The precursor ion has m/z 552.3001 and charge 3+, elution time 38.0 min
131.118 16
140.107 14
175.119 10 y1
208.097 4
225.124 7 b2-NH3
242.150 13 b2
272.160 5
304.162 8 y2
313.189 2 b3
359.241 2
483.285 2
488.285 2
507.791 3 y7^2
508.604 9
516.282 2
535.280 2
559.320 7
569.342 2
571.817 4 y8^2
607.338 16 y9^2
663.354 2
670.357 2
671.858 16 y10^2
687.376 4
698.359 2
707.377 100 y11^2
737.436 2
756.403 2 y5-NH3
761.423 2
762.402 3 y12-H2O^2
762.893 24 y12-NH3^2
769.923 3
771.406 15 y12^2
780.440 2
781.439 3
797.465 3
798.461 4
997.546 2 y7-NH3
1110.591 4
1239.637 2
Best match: LQAEAQQLRK[+56.0262]EER [85%]; or none of these [15%]
Calculated mass: 1653.8798 Da
Mass error: -0.8 ppm
Matched intensity: 68%
Bond coverage: 8 of 12
From protein: Hsp90 co-chaperone Cdc37 (CDC37, Q16543)
Location: 84-96
Measured neutral mass: 1653.878 Da
Residues whose order the peaks leave open: Q7-E11

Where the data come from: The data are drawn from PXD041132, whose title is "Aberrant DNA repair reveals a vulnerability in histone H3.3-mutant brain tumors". Derived from Homo sapiens. Sample details: strain: U2OS; material: cells (histone gel bands from total extract). Digested with trypsin. Fragmentation was carried out by HCD, with Q Exactive HF as the instrument.